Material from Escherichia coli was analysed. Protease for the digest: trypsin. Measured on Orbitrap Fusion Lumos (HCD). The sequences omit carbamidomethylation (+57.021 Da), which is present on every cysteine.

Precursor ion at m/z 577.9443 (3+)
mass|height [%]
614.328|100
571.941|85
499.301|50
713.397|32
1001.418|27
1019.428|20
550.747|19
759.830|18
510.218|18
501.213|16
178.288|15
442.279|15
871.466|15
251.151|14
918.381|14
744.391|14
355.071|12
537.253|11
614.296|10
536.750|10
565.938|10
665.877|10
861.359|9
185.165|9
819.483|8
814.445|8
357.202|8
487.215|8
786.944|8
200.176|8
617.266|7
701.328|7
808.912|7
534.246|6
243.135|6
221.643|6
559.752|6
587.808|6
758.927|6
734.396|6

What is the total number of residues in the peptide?
Number of residues: 16.

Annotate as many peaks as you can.
442.279 [y_4], 221.643 [y_4^2], 499.301 [y_5], 614.328 [y_6], 713.397 [y_7], 357.202 [y_7^2], 814.445 [y_8], 871.466 [y_9], 251.151 [b_2], 614.296 [b_5], 701.328 [b_6], 861.359 [b_7], 918.381 [b_8], 1019.428 [b_9], 510.218 [b_9^2], 559.752 [b_10^2], 617.266 [b_11^2], 1001.418 [b_9-H2O], 501.213 [b_9-H2O^2], 550.747 [b_10-H2O^2], 571.941 [prec-H2O^3]

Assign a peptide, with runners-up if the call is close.
  IHSFESCGTVDGPGIR 0.99

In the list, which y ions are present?
y4, y5, y6, y7, y8 and y9.